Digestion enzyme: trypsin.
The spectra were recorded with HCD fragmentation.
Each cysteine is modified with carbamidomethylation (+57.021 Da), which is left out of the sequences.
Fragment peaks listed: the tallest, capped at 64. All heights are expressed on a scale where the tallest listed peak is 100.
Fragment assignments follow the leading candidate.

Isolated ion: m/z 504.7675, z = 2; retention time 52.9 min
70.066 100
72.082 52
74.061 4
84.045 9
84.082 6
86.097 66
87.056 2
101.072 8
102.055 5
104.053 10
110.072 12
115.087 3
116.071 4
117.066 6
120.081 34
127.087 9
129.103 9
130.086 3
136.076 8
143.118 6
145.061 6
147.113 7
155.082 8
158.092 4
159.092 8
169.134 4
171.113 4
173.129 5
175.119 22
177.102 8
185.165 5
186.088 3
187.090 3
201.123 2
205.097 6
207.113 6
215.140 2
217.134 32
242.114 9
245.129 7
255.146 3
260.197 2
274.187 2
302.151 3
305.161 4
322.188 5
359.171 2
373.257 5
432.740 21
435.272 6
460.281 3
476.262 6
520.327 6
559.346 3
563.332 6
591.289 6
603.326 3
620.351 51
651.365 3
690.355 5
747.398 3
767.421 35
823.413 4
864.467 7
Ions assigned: 175.119 y1 +R, 322.188 y2 +F, 435.272 y3 +L, 563.332 y4 +Q, 620.351 y5 +G, 767.421 y6 +F, 864.467 y7 +P, 432.740 y7²⁺, 145.061 b2 +SG, 242.114 b3 +P, 158.092 y1-NH3, 305.161 y2-NH3, 603.326 y5-NH3, 117.066 a2, 127.087 int GP-CO, 155.082 int GP, 177.102 int FG-CO, 186.088 int GQ, 205.097 int FG, 217.134 int PF-CO, 245.129 int PF, 302.151 int GPF, 359.171 int GPFG, 70.066 immonium P, 84.045 immonium Q-NH3, 86.097 immonium L/I, 101.072 immonium Q, 120.081 immonium F
What it could be: {"SGPFGQLFR": "50%", "SGPFGQIFR": "50%"}
I/L variants: identical fragment masses.